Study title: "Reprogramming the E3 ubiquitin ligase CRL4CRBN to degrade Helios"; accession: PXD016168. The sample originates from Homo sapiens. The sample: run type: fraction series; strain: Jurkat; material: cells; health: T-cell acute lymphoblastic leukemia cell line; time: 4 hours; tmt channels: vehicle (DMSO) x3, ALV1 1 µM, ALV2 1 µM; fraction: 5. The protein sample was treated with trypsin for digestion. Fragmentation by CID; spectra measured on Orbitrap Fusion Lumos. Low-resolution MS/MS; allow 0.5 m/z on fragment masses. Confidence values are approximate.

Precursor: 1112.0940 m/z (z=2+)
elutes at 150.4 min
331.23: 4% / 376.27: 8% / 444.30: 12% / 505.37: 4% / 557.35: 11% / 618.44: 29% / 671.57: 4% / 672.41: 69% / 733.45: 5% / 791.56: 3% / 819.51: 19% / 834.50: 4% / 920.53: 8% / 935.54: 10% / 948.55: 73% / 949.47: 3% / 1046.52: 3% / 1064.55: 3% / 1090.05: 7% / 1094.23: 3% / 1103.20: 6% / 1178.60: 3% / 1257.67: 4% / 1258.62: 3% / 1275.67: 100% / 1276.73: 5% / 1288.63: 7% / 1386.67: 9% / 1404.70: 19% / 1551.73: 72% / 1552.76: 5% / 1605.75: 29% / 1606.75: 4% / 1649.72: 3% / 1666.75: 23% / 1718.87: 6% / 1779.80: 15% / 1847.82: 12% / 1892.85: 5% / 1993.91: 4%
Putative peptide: [+229.1629]-TIIDFEPNETTDLEK[+229.1629]
Confidence in the match: 0.99
Close rivals: none
Modifications: a TMT 6/10/11-plex tag on the N-terminus and a TMT 6/10/11-plex tag on K15; Monoisotopic mass: 2222.1724 Da; Precursor error: +0.5 ppm; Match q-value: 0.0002; Protein: Probable helicase with zinc finger domain (HELZ, P42694); Location: 412-426; Measured neutral mass: 2222.173 Da
What each peak is: b1+ 331.23; y1+ 376.27; b2+ 444.30; y2+ 505.37; b3+ 557.35; y3+ 618.44; b4+ 672.41; y4+ 733.45; a5+ 791.56; b5+ 819.51; y5+ 834.50; a6+ 920.53; y6+ 935.54; b6+ 948.55; b6+ 13C 949.47; y7-H2O+ 1046.52; y7+ 1064.55; p-H2O++ 1103.20; y8+ 1178.60; y9-H2O+ 1257.67; y9+ 1275.67; y9+ 13C 1276.73; b9+ 1288.63; y10-H2O+ 1386.67; y10+ 1404.70; y11+ 1551.73; y11+ 13C 1552.76; b12+ 1605.75; b12+ 13C 1606.75; y12-NH3+ 1649.72; y12+ 1666.75; b13+ 1718.87; y13+ 1779.80; b14+ 1847.82; y14+ 1892.85